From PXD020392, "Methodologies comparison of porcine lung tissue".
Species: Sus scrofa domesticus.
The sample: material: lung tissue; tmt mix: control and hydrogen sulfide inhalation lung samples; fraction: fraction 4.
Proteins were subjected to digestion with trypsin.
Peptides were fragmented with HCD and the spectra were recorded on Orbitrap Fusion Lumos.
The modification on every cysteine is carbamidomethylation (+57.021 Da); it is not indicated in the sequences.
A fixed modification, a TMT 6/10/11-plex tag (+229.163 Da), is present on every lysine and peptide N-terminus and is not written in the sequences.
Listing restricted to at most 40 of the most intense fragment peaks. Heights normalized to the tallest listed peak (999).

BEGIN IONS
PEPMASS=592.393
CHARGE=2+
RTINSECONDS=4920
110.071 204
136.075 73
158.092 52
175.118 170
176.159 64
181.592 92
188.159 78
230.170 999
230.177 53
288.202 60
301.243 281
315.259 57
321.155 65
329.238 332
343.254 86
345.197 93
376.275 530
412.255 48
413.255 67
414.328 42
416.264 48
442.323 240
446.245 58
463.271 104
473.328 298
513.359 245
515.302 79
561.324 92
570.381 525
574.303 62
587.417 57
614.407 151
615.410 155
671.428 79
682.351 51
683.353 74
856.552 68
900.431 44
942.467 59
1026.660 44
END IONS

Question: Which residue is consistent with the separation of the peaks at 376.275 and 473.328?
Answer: The two peaks differ by 97.053; this matches proline (P), residue mass 97.053.

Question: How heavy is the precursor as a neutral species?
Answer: 1182.771 Da, found by subtracting 1.00728 from the m/z and multiplying the difference by 2.

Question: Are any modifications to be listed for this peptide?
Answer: No, nothing to report.

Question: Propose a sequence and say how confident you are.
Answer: {"VLATPPK": "99%"}

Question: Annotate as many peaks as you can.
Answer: 230.170 is whole tag; 301.243 is a1; 329.238 is b1; 376.275 is y1; 414.328 is a2; 442.323 is b2; 473.328 is y2; 513.359 is b3; 570.381 is y3; 614.407 is b4; 671.428 is y4

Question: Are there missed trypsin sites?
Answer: None were missed.